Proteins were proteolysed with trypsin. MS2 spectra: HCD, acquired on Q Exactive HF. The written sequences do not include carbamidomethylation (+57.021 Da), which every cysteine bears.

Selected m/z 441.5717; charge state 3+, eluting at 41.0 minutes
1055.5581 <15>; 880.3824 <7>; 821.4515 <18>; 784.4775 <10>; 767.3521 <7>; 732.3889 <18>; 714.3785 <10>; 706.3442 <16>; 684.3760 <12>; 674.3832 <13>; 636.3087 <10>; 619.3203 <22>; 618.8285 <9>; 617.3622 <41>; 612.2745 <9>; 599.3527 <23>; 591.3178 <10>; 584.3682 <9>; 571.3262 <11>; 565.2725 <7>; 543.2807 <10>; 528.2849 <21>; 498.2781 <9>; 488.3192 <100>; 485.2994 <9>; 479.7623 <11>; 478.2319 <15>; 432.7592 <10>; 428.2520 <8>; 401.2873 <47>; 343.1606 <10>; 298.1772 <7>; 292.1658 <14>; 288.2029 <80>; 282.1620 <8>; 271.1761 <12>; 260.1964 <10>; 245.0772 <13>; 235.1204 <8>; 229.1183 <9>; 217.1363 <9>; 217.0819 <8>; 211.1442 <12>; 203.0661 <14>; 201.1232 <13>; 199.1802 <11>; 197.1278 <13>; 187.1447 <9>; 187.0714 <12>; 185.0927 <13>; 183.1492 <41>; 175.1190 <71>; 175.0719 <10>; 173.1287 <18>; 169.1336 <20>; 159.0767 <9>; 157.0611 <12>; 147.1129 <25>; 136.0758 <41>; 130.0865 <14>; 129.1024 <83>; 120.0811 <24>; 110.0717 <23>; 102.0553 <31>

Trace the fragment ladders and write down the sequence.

The uncharged mass of the precursor at m/z 441.5717 (3+) is 1321.693 Da.

Start at 19.018 (water plus a proton) and follow the y series from the C-terminus:
y1 175.1190: +156.1012 = R
y2 288.2029: +113.0839 = L/I
y3 401.2873: +113.0844 = L/I
y4 488.3192: +87.0319 = S
y5 617.3622: +129.0430 = E
y6 732.3889: +115.0267 = D
From the last y ion to the whole peptide (MH+): 590.31 = a gap, not read here

b-ion ladder, read starting at the N-terminus, from a single proton (1.007):
b2 292.1658: +291.1585 = perhaps K + Y (order unknown)
b(n) 478.2319: +186.0661 = perhaps W, or A + D, or E + G (order unknown)
b(n) 591.3178: +113.0859 = L/I
b(n) 706.3442: +115.0264 = D

Putting the steps together: [291.1585 Da][186.0661 Da]LDESLLR. This is not a full sequence. Leu and Ile weigh the same, so both are written L.

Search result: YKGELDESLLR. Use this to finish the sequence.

The gap of 291.1585 is YK, calculated 291.158.
The gap of 186.0661 is GE, calculated 186.064.
The whole peptide comes to 1321.688 Da, against 1321.693 measured.

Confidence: 98%
Peak assignments: immonium E at 102.0553, immonium Y at 136.0758, GE-CO internal at 159.0767, SL-CO internal at 173.1287, y(1) at 175.1190, GE internal at 187.0714, SL internal at 201.1232, ES internal at 217.0819, LD internal at 229.1183, DE internal at 245.0772, y(2)-NH3 at 271.1761, y(2) at 288.2029, b(2) at 292.1658, y(3) at 401.2873, KGEL internal at 428.2520, b(4) at 478.2319, y(4) at 488.3192, b(5) at 591.3178, y(5)-H2O at 599.3527, y(5) at 617.3622, b(6) at 706.3442, y(6)-H2O at 714.3785, y(6) at 732.3889